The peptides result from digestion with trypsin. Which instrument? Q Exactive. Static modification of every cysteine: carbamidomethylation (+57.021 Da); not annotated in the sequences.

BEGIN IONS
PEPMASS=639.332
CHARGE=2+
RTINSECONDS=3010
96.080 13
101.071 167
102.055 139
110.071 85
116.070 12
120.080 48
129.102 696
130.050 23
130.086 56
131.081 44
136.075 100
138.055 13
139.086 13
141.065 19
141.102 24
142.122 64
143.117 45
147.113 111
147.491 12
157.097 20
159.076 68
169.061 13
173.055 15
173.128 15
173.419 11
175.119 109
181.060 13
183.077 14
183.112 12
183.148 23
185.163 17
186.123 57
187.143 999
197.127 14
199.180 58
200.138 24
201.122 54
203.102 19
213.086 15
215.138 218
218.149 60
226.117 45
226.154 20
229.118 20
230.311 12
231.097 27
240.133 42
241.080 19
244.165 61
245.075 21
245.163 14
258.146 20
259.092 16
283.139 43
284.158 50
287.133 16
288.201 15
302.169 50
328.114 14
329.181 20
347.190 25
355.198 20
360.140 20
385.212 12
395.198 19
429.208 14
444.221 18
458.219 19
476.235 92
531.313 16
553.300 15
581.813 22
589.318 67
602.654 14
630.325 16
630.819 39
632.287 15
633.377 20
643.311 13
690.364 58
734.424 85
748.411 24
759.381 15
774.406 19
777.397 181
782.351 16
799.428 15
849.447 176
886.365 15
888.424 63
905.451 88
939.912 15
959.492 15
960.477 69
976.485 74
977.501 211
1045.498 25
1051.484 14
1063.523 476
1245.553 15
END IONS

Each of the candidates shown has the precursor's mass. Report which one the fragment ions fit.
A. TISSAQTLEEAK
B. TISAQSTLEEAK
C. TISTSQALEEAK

TISAQSTLEEAK, labeled B.

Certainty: 99%
Ions assigned:
101.071: imm(Q)
102.055: imm(E)
129.102: y(1)-H2O+
130.086: y(1)-NH3+
131.081: internal SA-CO
141.065: internal SA-H2O
147.113: y(1)+
159.076: internal SA
187.143: a(2)+
197.127: b(2)-H2O+
200.138: y(2)-H2O+
201.122: y(2)-NH3+
215.138: b(2)+
218.149: y(2)+
231.097: internal EE-CO
241.080: internal EE-H2O
259.092: internal EE
284.158: b(3)-H2O+
287.133: internal SAQ
302.169: b(3)+
329.181: y(3)-H2O+
347.190: y(3)+
355.198: b(4)-H2O+
444.221: y(8)-H2O++
458.219: y(4)-H2O+
476.235: y(4)+
589.318: y(5)+
630.325: parent-H2O++
630.819: parent-NH3++
690.364: y(6)+
759.381: y(7)-H2O+
777.397: y(7)+
888.424: y(8)-NH3+
905.451: y(8)+
976.485: y(9)+
1045.498: y(10)-H2O+
1063.523: y(10)+